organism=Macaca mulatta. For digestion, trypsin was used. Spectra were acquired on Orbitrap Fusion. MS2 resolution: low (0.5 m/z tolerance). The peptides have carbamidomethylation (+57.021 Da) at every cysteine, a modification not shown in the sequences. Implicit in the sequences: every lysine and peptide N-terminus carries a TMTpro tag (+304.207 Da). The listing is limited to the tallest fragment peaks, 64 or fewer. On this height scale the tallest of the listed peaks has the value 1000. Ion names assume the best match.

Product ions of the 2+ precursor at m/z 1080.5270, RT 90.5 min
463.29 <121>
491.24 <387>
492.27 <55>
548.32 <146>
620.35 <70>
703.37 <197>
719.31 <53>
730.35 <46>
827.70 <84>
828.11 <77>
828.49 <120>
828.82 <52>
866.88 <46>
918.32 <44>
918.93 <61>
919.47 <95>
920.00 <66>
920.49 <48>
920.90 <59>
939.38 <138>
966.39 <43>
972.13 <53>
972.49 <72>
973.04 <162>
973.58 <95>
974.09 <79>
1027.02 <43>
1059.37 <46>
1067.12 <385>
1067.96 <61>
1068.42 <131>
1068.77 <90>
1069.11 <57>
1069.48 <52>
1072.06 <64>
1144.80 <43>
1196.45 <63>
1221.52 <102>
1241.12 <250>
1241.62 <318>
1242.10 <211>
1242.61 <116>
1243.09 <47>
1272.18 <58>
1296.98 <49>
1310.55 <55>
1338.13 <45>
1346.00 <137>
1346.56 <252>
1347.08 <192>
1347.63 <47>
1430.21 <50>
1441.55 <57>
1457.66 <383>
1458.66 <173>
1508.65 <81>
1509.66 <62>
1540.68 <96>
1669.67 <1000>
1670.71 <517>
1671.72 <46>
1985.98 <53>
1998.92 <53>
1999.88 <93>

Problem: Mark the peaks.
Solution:
- 620.35: y6
- 719.31: y7
- 939.38: y9
- 1068.42: y10
- 1196.45: y11
- 1310.55: y12
- 1457.66: y13
- 1669.67: y15
- 491.24: b1
- 703.37: b3
- 1221.52: b7
- 1441.55: b9
- 1540.68: b10
- 1985.98: b15
- 463.29: a1
- 492.27: b1+i
- 1458.66: y13+i
- 1670.71: y15+i

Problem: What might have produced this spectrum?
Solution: WPDFNQEGYVGGTMVR
Certainty: 0.99

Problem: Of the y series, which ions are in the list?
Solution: y6, y7, y9, y10, y11, y12, y13 and y15.

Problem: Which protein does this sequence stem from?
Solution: Polypeptide N-acetylgalactosaminyltransferase (GALNT2, A0A1D5RIQ7), residues 78 to 93 (shared; other genes: 1).